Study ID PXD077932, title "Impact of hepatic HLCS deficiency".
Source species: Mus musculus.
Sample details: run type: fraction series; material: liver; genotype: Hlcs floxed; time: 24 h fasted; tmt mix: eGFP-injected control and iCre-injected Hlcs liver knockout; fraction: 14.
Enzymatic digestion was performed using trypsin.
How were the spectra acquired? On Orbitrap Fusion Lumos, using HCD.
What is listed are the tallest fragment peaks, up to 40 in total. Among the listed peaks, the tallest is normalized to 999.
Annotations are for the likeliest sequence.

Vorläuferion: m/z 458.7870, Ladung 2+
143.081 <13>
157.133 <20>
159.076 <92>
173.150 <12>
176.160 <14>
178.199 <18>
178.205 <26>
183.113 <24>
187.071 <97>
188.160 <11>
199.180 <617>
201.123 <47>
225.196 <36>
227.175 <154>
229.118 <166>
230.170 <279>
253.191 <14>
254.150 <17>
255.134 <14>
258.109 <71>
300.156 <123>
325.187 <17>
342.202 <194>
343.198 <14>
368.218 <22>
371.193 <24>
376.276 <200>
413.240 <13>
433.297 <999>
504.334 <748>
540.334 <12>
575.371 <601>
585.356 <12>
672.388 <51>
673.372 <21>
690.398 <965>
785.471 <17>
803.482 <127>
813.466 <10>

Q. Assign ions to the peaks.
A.
143.08: int AA
159.08: int DA-CO
187.07: int DA
199.18: a2
201.12: int LD-CO
227.18: b2
229.12: int LD
230.17: cleaved tag
258.11: int DAA
300.16: int LDA
342.20: b3
371.19: int LDAA
376.28: y1
413.24: b4
433.30: y2
504.33: y3
575.37: y4
672.39: y5-H2O
673.37: y5-NH3
690.40: y5
785.47: y6-H2O
803.48: y6

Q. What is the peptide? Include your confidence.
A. ILDAAGK[TMT6plex]
Estimated confidence: 0.99

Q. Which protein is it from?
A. Dihydropyrimidinase (Dpys, Q9EQF5), residues 51 to 57.

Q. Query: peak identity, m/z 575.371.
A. The peak at m/z 575.371 is the ion y4, which here means the last 4 residues (AAGK), charge 1+.

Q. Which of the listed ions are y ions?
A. y1, y2, y3, y4, y5 and y6.